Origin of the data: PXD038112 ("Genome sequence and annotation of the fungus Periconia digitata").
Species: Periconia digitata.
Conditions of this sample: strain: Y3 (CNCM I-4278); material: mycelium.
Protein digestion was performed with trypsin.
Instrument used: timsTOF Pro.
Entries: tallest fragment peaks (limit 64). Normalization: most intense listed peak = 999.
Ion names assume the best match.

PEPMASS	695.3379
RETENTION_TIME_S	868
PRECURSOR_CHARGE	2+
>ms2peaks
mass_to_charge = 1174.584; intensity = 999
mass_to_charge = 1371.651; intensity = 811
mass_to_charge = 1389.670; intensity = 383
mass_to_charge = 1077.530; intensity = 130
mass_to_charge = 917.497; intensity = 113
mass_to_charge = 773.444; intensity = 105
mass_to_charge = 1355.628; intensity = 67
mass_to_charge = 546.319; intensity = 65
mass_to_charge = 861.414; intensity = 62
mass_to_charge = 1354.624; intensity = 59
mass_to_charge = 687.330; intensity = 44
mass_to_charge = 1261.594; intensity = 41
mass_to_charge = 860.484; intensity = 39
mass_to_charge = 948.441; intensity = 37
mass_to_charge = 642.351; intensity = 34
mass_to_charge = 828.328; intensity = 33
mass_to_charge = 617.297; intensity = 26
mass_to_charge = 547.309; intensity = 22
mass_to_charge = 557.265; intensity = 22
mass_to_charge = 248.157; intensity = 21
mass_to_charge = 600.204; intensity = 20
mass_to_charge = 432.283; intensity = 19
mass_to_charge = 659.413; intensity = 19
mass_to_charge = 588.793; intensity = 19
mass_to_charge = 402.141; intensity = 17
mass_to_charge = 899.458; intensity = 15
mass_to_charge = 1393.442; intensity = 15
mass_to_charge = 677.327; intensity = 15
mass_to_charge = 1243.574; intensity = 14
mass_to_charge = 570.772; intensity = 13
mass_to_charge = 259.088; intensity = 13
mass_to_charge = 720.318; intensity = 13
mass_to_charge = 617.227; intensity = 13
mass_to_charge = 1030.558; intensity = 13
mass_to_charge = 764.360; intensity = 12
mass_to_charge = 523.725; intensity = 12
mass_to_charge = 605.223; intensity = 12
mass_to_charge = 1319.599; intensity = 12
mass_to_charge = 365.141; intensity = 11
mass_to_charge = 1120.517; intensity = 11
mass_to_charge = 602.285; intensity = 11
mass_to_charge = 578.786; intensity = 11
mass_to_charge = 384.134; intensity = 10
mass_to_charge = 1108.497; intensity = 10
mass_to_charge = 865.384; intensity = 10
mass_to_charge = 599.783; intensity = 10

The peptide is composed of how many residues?
Residues: 13.

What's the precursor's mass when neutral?
Multiplying (m/z − 1.00728) by 2 gives a neutral mass of 1388.661 Da.

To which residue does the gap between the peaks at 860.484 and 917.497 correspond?
The two peaks differ by 57.013; this matches glycine (G), residue mass 57.021.

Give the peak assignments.
1174.584 -> y11+; 1389.670 -> parent+; 1077.530 -> y10+; 917.497 -> y9+; 773.444 -> y7+; 546.319 -> y5+; 1261.594 -> y12+; 860.484 -> y8+; 248.157 -> y2+; 600.204 -> b6-NH3+; 432.283 -> y4+; 659.413 -> y6+; 402.141 -> internal-SPC(cam)G; 1243.574 -> b12+; 617.227 -> b6+; 578.786 -> y11-H2O++

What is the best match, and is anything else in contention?
QSPC(cam)GSNINALTK, firm

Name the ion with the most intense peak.
The peak at m/z 1174.584 is the ion y11+, which here means the last 11 residues (PCGSNINALTK), charge 1+.